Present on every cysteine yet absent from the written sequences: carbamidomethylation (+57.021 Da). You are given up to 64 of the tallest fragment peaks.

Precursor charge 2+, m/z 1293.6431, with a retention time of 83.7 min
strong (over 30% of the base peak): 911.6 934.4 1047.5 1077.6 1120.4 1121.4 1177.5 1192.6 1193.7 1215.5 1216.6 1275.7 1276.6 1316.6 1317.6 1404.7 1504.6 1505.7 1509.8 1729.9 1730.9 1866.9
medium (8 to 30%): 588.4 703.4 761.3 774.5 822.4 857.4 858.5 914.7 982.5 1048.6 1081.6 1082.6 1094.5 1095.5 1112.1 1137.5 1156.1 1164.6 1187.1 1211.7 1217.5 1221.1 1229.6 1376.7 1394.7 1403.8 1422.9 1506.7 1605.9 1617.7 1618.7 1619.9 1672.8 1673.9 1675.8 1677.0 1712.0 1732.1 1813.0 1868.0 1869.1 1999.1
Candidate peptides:
* SYQDLIHGYSETPLAHADLQLSK (very high, 99%)
Elemental formula: C115H176N30O38 | Monoisotopic mass: 2585.2762 Da | Error: -1.8 ppm | Share of listed intensity explained: 39% | Cleavages seen: 11 of 22 | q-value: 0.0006
Fragment ions: y5 at 588.4, y6 at 703.4, y7 at 774.5, y8 at 911.6, y9 at 982.5, y11 at 1192.6, y14 at 1509.8, y15 at 1672.8, y16 at 1729.9, y17 at 1866.9, y17++ at 934.4, b7 at 857.4, b9 at 1077.6, b10 at 1164.6, b12 at 1394.7, b15 at 1675.8, b16 at 1813.0, b18 at 1999.1, y19++ or b19-H2O++ at 1047.5, y10 or y20-H2O++ at 1095.5, y11 isotope at 1193.7, y15 isotope at 1673.9, b15 isotope at 1677.0, y16 isotope at 1730.9, y17 isotope at 1868.0

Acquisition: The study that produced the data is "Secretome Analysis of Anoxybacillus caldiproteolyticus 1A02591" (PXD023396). Sample species: Thermaerobacillus caldiproteolyticus. Sample conditions: strain: 1A02591; material: culture supernatant (secretome); medium: casein medium (0.3% casein, 0.2% yeast extract, artificial seawater, pH 7.5); time: 12 h growth at 55°C; extract: TCA/acetone precipitated proteins, trypsin digest; genome: JAEILW000000000. Protein digestion was performed with trypsin. Fragment spectra were generated by CID and measured on LTQ Orbitrap Elite. The fragment scans are low resolution (about ±0.5 m/z).